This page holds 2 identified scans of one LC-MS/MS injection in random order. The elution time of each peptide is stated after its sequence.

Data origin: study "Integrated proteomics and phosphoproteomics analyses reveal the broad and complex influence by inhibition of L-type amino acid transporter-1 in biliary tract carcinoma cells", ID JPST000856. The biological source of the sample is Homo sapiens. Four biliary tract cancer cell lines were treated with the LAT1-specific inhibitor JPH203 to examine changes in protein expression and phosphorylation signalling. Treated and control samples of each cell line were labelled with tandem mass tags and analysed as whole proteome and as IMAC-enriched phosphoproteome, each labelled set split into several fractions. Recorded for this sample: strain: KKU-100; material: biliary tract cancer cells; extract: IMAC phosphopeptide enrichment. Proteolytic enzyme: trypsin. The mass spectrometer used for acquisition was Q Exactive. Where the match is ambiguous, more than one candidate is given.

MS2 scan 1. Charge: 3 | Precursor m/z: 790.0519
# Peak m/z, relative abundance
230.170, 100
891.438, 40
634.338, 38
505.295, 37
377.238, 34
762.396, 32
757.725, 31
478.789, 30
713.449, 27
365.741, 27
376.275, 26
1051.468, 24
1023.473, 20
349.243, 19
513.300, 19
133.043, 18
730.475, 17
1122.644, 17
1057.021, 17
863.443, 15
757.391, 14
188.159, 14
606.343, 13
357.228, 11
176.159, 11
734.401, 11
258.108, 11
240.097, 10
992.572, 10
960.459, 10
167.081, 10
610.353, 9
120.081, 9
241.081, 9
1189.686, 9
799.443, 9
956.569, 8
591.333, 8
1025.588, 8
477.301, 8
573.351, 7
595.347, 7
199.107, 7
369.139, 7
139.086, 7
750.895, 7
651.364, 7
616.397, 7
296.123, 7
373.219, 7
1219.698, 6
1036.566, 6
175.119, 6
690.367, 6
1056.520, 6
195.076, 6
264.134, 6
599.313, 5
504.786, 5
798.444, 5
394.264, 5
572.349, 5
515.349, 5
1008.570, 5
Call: (tmt)-FQEQEC(cam)PPS(ph)PEPTRK(tmt)
Probability correct: 0.99
Alternatives: n/a
Peak identities: immonium F 120.08; immonium C(cam) 133.04; PT internal 199.11; tag ion 230.17; QE-H2O internal 240.10; QE internal 258.11; a(1)+ 349.24; y(4)-NH3++ 357.23; y(4)++ 365.74; y(1)+ 376.28; b(1)+ 377.24; a(2)+ 477.30; y(6)++ 478.79; b(2)+ 505.30; y(7)-H3PO4++ 513.30; y(2)-NH3+ 515.35; a(3)+ 606.34; y(9)-H3PO4++ 610.35; y(3)-NH3+ 616.40; b(3)+ 634.34; y(10)-H3PO4++ 690.37; y(4)-NH3+ 713.45; y(4)+ 730.48; a(4)+ 734.40; p-H3PO4+++ 757.39; p-H3PO4+++ isotope 757.73; b(4)+ 762.40; a(5)+ 863.44; b(5)+ 891.44; y(6)+ 956.57; a(6)+ 1023.47; y(7)-H3PO4+ 1025.59; b(6)+ 1051.47; y(8)-H3PO4+ 1122.64; y(9)-H3PO4+ 1219.70
Retention time: 51.8 min

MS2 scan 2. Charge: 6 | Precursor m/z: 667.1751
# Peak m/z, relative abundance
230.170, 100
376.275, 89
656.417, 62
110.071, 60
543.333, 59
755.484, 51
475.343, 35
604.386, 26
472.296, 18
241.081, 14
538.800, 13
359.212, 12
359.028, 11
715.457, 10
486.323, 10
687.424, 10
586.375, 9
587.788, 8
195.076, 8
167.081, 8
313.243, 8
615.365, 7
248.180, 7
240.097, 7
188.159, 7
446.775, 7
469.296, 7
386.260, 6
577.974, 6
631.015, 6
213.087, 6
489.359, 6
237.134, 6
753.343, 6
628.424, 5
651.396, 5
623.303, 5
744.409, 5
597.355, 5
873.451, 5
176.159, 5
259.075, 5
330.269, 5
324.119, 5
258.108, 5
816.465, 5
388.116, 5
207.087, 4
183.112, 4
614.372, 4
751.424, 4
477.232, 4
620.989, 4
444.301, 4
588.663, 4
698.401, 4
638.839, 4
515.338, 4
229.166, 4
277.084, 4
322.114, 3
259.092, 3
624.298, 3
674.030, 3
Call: (tmt)-EIAIVHS(ph)DAEK(tmt)EQEEEEQK(tmt)QEM(ox)EVK(tmt)
Probability correct: 0.99
Alternatives: n/a
Peak identities: immonium H 110.07; tag ion 230.17; VH internal 237.13; EQ-H2O internal 240.10; EE-H2O internal 241.08; EQ internal 258.11; EM(ox)-H2O internal 259.08; EE internal 259.09; EM(ox) internal 277.08; b(1)+ 359.21; y(1)+ 376.28; a(2)+ 444.30; b(6)++ 446.78; b(2)+ 472.30; y(2)+ 475.34; QK(tmt) internal 486.32; a(3)+ 515.34; b(8)-H3PO4++ 538.80; b(3)+ 543.33; b(11)+++ 577.97; y(3)-H2O+ 586.38; b(8)++ 587.79; K(tmt)EQ-H2O internal 597.36; y(3)+ 604.39; K(tmt)EQ internal 615.37; b(12)+++ 620.99; b(9)++ 623.30; a(4)+ 628.42; b(10)-H3PO4++ 638.84; b(4)+ 656.42; y(4)-CH4SO+ 687.42; EK(tmt)EQ internal 744.41; y(4)+ 751.42; b(5)+ 755.48; y(5)-CH4SO+ 816.47
Retention time: 63.3 min